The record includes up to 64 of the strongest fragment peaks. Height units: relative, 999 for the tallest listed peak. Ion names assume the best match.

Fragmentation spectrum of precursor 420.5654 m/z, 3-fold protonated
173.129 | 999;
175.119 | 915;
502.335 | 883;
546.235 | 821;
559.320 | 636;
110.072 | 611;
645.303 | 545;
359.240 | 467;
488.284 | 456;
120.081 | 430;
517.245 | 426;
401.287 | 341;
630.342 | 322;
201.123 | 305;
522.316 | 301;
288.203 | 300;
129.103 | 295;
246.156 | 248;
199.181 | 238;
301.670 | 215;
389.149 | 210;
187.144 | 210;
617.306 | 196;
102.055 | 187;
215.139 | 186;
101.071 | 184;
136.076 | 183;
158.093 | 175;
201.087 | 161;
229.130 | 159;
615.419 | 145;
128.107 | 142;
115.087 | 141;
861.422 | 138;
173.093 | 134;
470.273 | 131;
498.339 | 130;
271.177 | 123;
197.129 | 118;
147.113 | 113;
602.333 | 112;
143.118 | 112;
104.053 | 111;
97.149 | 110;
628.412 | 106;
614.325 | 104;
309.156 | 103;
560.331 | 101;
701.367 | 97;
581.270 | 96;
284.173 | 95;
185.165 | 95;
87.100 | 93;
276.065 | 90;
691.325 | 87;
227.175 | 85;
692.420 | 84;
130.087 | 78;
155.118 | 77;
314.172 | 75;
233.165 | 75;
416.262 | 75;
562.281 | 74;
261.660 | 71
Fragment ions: 102.055 E immonium | 158.093 y1-NH3 | 175.119 y1 | 229.130 y2-NH3 | 246.156 y2 | 314.172 AEL internal | 359.240 y3 | 389.149 IC[+57.0215]D internal | 470.273 y4-H2O | 488.284 y4 | 517.245 b4 | 559.320 y5 | 630.342 prec++ | 701.367 b6
Proposed peptide: KIC[+57.0215]DIAAELAR, 99%
Mods: carbamidomethylation on C3
Chemical formula: C53H94N16O17S
Calculated mass: 1258.6704 Da
Explained intensity: 30%
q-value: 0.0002
Source protein: Importin-5 (Ipo5, Q8BKC5)
Organism: Mus musculus
Order not fixed by the main ion series: K1-D4, I5-A6
Looks chimeric with: MREEVITLIR (3+, m/z 420.58): 288.203 y2 | 401.287 y3 | 502.335 y4 | 546.235 b4 | 615.419 y5 | 645.303 b5

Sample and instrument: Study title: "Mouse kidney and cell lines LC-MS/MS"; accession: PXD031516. Sample species: Mus musculus. Recorded for this sample: genotype: wild type. Proteins were digested with trypsin. The data were collected using HCD fragmentation.